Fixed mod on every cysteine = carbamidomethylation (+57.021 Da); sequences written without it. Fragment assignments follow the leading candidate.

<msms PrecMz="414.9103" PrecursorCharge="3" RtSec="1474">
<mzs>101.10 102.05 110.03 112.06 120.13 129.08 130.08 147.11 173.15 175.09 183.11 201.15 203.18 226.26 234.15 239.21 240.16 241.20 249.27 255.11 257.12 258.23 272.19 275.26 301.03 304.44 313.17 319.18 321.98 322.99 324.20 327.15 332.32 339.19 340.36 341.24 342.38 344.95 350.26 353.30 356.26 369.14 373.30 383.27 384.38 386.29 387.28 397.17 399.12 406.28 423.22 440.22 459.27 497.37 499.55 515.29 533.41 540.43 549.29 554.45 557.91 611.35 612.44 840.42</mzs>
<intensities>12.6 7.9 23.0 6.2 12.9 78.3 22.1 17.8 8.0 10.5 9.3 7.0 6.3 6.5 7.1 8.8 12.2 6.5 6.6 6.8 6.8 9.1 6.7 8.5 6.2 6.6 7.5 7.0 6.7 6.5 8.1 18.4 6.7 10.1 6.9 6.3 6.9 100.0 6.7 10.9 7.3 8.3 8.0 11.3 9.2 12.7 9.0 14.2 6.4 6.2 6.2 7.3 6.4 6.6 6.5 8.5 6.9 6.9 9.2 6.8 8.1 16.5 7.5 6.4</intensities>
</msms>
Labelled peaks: 101.10 a2, 129.08 b2, 147.11 y1, 240.16 b5-H2O++, 249.27 b5++, 258.23 y2-NH3, 275.26 y2, 386.29 y3-H2O, 497.37 b5, 515.29 y4-H2O, 533.41 y4, 557.91 y9++, 611.35 b6, 612.44 b6 M+1
Peptide: GAVRLNVEEKK
Confidence: firm
Modified residues: none
Formula: C53H95N17O17
Error: -0.1 ppm
Share of listed intensity explained: 29%
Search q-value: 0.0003
Organism: Mus musculus
Precursor neutral mass: 1241.709 Da
Residues the ladder does not order: G1-A2, V3-L5

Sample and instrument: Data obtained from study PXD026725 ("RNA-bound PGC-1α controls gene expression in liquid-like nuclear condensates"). The sample material stems from Mus musculus. The study asks how the C-terminal domain of the transcriptional coactivator PGC-1α binds RNA and assembles protein complexes in muscle cells. Recombinant His-tagged PGC-1α CTD was used to pull down interacting proteins from C2C12 myotube nuclear extracts, with or without RNase treatment, against no-bait controls; TMT proteomics was also performed. Cleaved with trypsin. Low-resolution MS/MS; allow 0.5 m/z on fragment masses.